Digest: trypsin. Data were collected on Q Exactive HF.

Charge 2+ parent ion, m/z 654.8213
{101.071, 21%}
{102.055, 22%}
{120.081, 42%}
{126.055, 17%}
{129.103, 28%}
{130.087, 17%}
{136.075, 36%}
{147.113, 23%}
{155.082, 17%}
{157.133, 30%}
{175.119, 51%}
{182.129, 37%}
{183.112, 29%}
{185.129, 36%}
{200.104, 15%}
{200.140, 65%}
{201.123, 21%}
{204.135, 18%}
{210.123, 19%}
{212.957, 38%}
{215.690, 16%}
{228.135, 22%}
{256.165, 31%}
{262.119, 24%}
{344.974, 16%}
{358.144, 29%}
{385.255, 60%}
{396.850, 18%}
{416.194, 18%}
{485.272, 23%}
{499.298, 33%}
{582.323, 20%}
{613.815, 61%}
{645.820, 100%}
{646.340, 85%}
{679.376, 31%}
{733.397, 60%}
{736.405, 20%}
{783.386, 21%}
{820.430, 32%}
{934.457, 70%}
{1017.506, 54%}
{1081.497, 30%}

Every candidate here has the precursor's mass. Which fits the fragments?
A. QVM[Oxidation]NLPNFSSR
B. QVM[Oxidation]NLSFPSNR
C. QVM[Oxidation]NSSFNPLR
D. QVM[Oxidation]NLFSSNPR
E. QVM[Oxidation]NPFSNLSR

C, namely QVM[Oxidation]NSSFNPLR. b and y ions with a match: 5 for A, 5 for B, 7 for C, 5 for D and 5 for E.

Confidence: 0.99
Labelled peaks: {"175.119": "y1", "385.255": "y3", "499.298": "y4", "733.397": "y6", "820.430": "y7", "1081.497": "y9", "228.135": "b2", "1017.506": "y9-CH4SO", "210.123": "b2-H2O", "358.144": "b3-NH3", "101.071": "a1", "200.140": "a2", "645.820": "p-H2O^2", "262.119": "int FN", "120.081": "imm. F"}